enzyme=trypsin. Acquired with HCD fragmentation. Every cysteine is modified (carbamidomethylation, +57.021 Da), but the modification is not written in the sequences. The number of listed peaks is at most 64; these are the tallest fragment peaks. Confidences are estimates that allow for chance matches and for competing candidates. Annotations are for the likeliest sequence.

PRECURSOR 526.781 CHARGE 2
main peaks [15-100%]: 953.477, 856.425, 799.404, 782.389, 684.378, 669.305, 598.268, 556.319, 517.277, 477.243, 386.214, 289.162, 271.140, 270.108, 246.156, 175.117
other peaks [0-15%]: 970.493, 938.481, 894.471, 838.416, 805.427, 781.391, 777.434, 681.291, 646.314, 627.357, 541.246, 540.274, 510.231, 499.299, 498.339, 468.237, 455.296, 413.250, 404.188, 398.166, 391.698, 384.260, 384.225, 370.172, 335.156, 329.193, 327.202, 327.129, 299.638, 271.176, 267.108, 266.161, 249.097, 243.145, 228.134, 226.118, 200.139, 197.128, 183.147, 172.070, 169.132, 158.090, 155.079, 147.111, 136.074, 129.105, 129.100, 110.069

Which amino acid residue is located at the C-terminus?
R, that is, arginine.

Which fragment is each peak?
175.117 = y1, 329.193 = y3, 386.214 = y4, 499.299 = y5, 556.319 = y6, 627.357 = y7, 684.378 = y8, 799.404 = y9, 856.425 = y10, 953.477 = y11, 477.243 = y11++, 197.128 = b2, 158.090 = y1-NH3, 169.132 = a2, 155.079 = int PG, 228.134 = int GLG, 270.108 = int PGN(deam), 327.129 = int PGN(deam)G, 398.166 = int PGN(deam)GA

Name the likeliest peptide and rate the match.
* VPGN(deam)GAGLGPGR, high

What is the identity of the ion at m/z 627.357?
For m/z 627.357, the assignment is y7: the last 7 residues (AGLGPGR), charge 1+.

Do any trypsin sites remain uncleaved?
No missed sites.

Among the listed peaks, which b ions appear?
b2.

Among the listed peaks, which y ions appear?
y1, y3, y4, y5, y6, y7, y8, y9, y10 and y11.